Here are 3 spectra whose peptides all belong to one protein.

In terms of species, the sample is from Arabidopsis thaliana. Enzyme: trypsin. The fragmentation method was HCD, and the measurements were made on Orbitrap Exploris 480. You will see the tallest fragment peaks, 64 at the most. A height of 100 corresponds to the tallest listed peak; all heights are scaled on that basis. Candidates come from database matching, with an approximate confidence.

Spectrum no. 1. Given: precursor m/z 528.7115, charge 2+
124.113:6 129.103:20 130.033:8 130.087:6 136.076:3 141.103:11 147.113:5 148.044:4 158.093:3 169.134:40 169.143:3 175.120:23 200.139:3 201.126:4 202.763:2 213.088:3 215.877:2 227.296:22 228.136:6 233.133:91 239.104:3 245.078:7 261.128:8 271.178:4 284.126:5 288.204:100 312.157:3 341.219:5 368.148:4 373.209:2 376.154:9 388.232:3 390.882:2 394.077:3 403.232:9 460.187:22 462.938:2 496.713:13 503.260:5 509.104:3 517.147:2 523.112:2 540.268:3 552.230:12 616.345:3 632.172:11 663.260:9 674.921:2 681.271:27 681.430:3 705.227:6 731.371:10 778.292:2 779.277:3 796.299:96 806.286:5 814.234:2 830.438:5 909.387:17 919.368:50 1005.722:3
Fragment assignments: 175.120 (y1 +R), 288.204 (y2 +L), 403.232 (y3 +D), 552.230 (y4 +C[+45.9877]), 681.271 (y5 +E), 796.299 (y6 +D), 909.387 (y7 +I), 261.128 (b2 +M[+15.9949]I), 376.154 (b3 +D), 158.093 (y1-17), 271.178 (y2-17), 663.260 (y5-18), 778.292 (y6-18), 779.277 (y6-17), 312.157 (b3-64), 705.227 (b6-64), 233.133 (a2), 496.713 (precursor-64(2+)), 245.078 (internal-DE), 394.077 (internal-DEC[+45.9877]), 509.104 (internal-DEC[+45.9877]D)
Top hit: M[+15.9949]IDEC[+45.9877]DLR
How sure: firm, 99%

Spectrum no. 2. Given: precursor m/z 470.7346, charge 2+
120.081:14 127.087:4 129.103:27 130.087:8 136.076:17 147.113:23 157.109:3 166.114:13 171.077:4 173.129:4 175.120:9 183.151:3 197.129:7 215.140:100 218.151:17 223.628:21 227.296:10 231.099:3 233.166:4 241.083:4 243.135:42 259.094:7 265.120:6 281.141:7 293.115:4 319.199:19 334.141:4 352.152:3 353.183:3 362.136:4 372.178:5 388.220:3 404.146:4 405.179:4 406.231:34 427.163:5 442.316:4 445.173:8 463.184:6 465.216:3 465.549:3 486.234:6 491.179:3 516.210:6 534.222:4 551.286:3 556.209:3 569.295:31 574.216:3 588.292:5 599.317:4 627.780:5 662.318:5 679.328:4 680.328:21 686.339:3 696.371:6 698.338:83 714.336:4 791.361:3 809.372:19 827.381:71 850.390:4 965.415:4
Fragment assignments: 147.113 (y1 +K), 218.151 (y2 +A), 319.199 (y3 +T), 406.231 (y4 +S), 569.295 (y5 +Y), 698.338 (y6 +E), 827.381 (y7 +E), 243.135 (b2 +LE), 372.178 (b3 +E), 129.103 (y1-18), 130.087 (y1-17), 388.220 (y4-18), 551.286 (y5-18), 680.328 (y6-18), 809.372 (y7-18), 215.140 (a2), 231.099 (internal-EE-28), 241.083 (internal-EE-18), 259.094 (internal-EE), 265.120 (internal-EY-28), 293.115 (internal-EY), 334.141 (internal-YST-18), 352.152 (internal-YST), 136.076 (immonium Y)
Top hit: LEEYSTAK
How sure: firm, 99%

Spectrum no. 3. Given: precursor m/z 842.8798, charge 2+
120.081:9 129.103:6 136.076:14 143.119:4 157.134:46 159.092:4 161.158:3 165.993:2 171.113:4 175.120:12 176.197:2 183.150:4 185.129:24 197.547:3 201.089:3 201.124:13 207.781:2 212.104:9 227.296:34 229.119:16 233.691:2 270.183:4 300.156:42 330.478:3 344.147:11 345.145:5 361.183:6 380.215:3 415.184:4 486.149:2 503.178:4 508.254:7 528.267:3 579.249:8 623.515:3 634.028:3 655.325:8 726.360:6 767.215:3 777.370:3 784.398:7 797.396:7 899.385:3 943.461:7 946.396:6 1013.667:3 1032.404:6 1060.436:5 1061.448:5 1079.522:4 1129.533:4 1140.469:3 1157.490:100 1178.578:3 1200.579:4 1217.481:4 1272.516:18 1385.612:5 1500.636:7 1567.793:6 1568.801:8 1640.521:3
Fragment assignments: 175.120 (y1 +R), 361.183 (y3 +AD), 508.254 (y4 +F), 655.325 (y5 +F), 726.360 (y6 +A), 797.396 (y7 +A), 946.396 (y8 +C[+45.9877]), 1060.436 (y9 +N), 1157.490 (y10 +P), 579.249 (y10(2+)), 1272.516 (y11 +D), 1385.612 (y12 +L), 1500.636 (y13 +D), 185.129 (b2 +AI), 300.156 (b3 +D), 528.267 (b5 +LD), 1140.469 (y10-17), 157.134 (a2), 201.124 (internal-ID-28), 212.104 (internal-PN), 229.119 (internal-ID), 344.147 (internal-DLD), 503.178 (internal-PNC[+45.9877]AA), 120.081 (immonium F), 1061.448 (y9 M+1)
Top hit: AIDLDPNC[+45.9877]AAFFADR
How sure: firm, 99%

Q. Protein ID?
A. Protein SGT1 homolog B (SGT1B, Q9SUT5).

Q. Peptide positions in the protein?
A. AIDLDPNCAAFFADR (28-42), LEEYSTAK (83-90), MIDECDLR (109-116).

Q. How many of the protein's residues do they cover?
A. Of 358 residues, they cover 31 (9%).